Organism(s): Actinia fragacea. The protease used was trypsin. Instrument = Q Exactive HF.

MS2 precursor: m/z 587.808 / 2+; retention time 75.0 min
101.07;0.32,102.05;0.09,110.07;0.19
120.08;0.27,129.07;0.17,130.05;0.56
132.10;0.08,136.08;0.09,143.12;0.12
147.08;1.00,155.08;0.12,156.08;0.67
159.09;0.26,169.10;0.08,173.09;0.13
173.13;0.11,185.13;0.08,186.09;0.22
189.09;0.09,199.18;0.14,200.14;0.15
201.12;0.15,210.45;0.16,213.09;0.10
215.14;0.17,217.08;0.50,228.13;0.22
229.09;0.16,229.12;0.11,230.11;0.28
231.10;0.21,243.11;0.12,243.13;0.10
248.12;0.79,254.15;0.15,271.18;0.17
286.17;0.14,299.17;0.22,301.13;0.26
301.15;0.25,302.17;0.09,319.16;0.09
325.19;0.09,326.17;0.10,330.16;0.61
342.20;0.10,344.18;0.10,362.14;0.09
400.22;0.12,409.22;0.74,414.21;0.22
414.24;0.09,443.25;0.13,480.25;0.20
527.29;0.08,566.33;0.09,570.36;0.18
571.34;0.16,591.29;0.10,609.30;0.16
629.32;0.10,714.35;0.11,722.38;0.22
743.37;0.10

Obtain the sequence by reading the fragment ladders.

The precursor at m/z 587.808, charge 2+, has a neutral mass of 1173.601 Da.

Starting from water plus a proton (19.018), the y series reads from the C-terminus:
y1 147.08: +128.06 = Q
y2 248.12: +101.04 = T
y3 319.16: +71.04 = A
Delta (MH+ - last y): 855.45 = a stretch that the mass alone does not identify

Reading from the N-terminal end, the b series starts at a proton (1.007):
b2 231.10: +230.09 = possibly E + T, or M + V
b3 330.16: +99.06 = V
b4 443.25: +113.09 = L/I
b5 629.32: +186.07 = W
b6 743.37: +114.05 = N

Joining the ladders at b 743.37 and y 319.16: 113.09 = L/I

These steps get as far as [gap 230.09]VLWNLATQ, leaving the gaps open. L stands for leucine or isoleucine, which have the same mass.

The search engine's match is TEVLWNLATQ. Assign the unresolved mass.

TE accounts for the 230.09 gap (calc. 230.090).
Calculated mass 1173.603 Da; observed 1173.601 Da.

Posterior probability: 99%
Marked peaks:
mz,ion
101.07,Imm-Q
102.05,Imm-E
129.07,y1-H2O
130.05,y1-NH3
147.08,y1
159.09,Imm-W
213.09,b2-H2O
230.11,y2-H2O
231.10,b2
248.12,y2
286.17,internal LAT
299.17,internal NLA
301.15,y3-H2O
302.17,a3
319.16,y3
330.16,b3
342.20,internal EVL
400.22,internal NLAT
414.24,y4-H2O
443.25,b4
527.29,internal LWNL
629.32,b5
714.35,y6-H2O
743.37,b6